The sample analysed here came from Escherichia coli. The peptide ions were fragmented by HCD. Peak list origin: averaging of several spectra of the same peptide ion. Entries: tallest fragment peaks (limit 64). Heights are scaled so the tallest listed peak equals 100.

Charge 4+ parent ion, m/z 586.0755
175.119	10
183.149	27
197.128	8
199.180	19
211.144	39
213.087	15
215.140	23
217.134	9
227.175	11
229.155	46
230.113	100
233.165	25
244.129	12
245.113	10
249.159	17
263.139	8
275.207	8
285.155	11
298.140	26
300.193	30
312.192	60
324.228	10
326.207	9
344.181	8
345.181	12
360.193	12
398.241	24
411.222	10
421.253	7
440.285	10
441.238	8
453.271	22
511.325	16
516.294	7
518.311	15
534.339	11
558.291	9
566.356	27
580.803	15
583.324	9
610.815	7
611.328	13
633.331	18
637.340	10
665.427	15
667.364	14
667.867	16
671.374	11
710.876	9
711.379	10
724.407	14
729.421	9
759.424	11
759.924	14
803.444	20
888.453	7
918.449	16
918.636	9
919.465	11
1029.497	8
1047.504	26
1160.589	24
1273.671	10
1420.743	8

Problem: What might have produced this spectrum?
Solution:
* LAAIAAPAEIFLLEDGIDGWKK | high

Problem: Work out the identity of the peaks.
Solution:
- 275.21: y2
- 298.14: internal-PAE
- 411.22: internal-PAEI
- 440.29: b5
- 511.33: b6
- 518.31: y4
- 558.29: internal-PAEIF
- 580.80: y10++
- 633.33: y5
- 637.34: y11++
- 671.37: internal-PAEIFL
- 710.88: y12++
- 711.38: y12++ M+1
- 803.44: y7
- 918.45: y8
- 919.47: y8 M+1
- 1029.50: y9-H2O
- 1047.50: y9
- 1160.59: y10
- 1273.67: y11
- 1420.74: y12

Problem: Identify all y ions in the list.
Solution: y2, y4, y5, y7, y8, y9, y10, y11 and y12.

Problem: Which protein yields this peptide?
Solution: Thiosulfate sulfurtransferase YgaP (ygaP, P55734), residues 77 to 98.

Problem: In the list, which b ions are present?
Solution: b5 and b6.